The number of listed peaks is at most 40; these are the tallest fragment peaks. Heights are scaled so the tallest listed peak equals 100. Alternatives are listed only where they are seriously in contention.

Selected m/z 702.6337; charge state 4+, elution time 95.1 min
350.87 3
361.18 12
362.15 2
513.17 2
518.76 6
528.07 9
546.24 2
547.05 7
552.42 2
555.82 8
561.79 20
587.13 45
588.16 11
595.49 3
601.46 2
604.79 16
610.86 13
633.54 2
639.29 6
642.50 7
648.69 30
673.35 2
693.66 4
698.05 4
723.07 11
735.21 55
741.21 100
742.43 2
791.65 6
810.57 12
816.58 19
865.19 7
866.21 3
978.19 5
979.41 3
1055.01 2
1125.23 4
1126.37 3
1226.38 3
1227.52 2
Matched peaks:
361.18 y(2) +WR
587.13 y(4) +PE
865.19 y(6) +YD
978.19 y(7) +L
1125.23 y(8) +F
1226.38 y(9) +T
723.07 b(8)(2+)
528.07 b(9)(3+) +H
561.79 b(10)(3+) +T
610.86 b(11)(3+) +F
816.58 b(16)(3+)
555.82 b(10)-18(3+) or b(10)-17(3+)
604.79 y(9)-18(2+) or b(11)-18(3+)
741.21 b(14)(3+) or y(17)(3+)
810.57 b(16)-18(3+) or b(16)-17(3+)
698.05 p-18(4+)
362.15 y(2)+i
588.16 y(4)+i
866.21 y(6)+i
1126.37 y(8)+i
1227.52 y(9)+i
Proposed peptide: [+229.1629]-K[+229.1629]IPLLC[+57.0215]NFHTFLYDPEWR [near certain, 99%]
Modified residues: a TMT 6/10/11-plex tag on the N-terminus, a TMT 6/10/11-plex tag on K1 and carbamidomethylation on C6 | Precursor error: +0.8 ppm | Matched intensity: 68% | Backbone bonds with an ion: 7 of 17 | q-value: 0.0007 | Precursor neutral mass: 2806.506 Da

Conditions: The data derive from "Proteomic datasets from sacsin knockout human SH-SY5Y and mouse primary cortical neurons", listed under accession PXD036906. The sample was obtained from Mus musculus. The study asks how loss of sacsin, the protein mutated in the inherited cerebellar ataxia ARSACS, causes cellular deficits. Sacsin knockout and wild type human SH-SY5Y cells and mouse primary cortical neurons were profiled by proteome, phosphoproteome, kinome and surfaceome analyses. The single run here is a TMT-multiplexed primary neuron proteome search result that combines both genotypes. The protease used was trypsin. How were the ions fragmented? By CID. Fragment masses are of low resolution, good to about 0.5 m/z.